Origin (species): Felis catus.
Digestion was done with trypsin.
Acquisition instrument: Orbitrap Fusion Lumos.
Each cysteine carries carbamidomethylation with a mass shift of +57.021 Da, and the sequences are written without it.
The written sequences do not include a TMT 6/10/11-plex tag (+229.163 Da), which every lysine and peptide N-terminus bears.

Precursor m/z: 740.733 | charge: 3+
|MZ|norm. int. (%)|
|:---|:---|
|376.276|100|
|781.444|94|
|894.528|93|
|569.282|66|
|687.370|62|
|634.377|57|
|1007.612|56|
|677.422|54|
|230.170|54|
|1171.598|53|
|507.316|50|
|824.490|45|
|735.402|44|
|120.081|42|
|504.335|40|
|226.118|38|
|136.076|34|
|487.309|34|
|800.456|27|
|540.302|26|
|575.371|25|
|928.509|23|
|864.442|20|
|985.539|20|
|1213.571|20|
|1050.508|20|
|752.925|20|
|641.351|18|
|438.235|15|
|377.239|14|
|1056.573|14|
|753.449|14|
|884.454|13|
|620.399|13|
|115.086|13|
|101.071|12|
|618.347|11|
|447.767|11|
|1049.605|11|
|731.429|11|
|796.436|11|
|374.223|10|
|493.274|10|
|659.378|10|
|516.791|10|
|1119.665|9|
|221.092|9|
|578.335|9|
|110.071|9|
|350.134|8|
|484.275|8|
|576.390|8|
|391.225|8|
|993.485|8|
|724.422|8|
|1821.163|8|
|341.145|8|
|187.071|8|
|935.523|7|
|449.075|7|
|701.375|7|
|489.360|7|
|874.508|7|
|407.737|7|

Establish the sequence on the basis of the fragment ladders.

Precursor (3+) at m/z 740.733: neutral mass 2219.177 Da.

We read the y series from the C-terminus, starting from water plus a proton (19.018):
y1 376.276: +357.258 = K(+229.16)
y2 504.335: +128.059 = Q
y3 575.371: +71.036 = A
y4 735.402: +160.031 = C(+57.02)
y5 864.442: +129.040 = E
y6 993.485: +129.043 = E
y7 1050.508: +57.023 = G
y8 1213.571: +163.063 = Y
From the last y ion up to MH+: 1006.61 = a gap, left open

b ladder (N-terminus first), start = proton (1.007):
b2 374.223: +373.216 = a gap (could be G + S, after taking off the terminal +229.16, in either order)
b3 487.309: +113.086 = L/I
b4 634.377: +147.068 = F
b5 781.444: +147.067 = F
b6 894.528: +113.084 = L/I
b7 1007.612: +113.084 = L/I

These singly charged ions give only part of the sequence: <gap 373.216>LFFLLYGEECAQK. Each L may be isoleucine.

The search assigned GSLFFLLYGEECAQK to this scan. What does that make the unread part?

Gap 373.216 -> [TMT6plex]-GS (373.216)
Total: 2219.170 Da calculated, 2219.177 Da from the precursor.

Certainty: 99%
Peak labels:
immonium Q: 101.071
immonium F: 120.081
immonium Y: 136.076
int GE: 187.071
int YG: 221.092
cleaved tag: 230.170
int YGE: 350.134
b2: 374.223
y1: 376.276
b3: 487.309
y2: 504.335
y3: 575.371
b4: 634.377
y4: 735.402
a5: 753.449
b5: 781.444
y5: 864.442
b6: 894.528
y6: 993.485
b7: 1007.612
y7: 1050.508
y8: 1213.571